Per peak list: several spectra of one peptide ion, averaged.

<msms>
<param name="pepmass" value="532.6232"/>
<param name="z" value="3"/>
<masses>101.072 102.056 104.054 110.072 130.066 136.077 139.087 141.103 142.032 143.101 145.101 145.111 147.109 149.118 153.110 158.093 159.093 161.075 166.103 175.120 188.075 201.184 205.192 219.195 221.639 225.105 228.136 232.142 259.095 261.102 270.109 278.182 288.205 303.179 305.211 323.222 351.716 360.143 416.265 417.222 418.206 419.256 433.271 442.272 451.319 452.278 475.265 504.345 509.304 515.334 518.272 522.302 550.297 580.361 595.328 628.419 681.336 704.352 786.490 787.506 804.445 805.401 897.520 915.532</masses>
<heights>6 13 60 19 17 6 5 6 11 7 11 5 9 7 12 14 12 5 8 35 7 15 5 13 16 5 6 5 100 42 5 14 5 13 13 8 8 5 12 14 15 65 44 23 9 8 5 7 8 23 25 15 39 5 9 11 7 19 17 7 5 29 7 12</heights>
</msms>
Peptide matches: {"[iTRAQ8plex]-NMMEGTLVQIR": 0.99}
Formula: C60[13C]7H118N19[15N]O20S2 | Bond coverage: 9 of 10 | Source protein: Fumarate reductase flavoprotein subunit (frdA, P00363) | Protein positions: 175-185 | Species: Escherichia coli | Order taken from the database: G5-T6
Identified fragments:
| m/z | ion |
|---|---|
| 101.072 | Imm-Q |
| 102.056 | Imm-E |
| 104.054 | Imm-M |
| 158.093 | y1-NH3 |
| 175.120 | y1 |
| 288.205 | y2 |
| 305.211 | whole tag |
| 416.265 | y3 |
| 419.256 | b1 |
| 442.272 | internal TLVQ |
| 515.334 | y4 |
| 522.302 | a2 |
| 550.297 | b2 |
| 628.419 | y5 |
| 681.336 | b3 |
| 786.490 | y7 |
| 787.506 | y7 13C |
| 897.520 | y8-H2O |
| 915.532 | y8 |

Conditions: Sample organism: Escherichia coli. How were the ions fragmented? By HCD.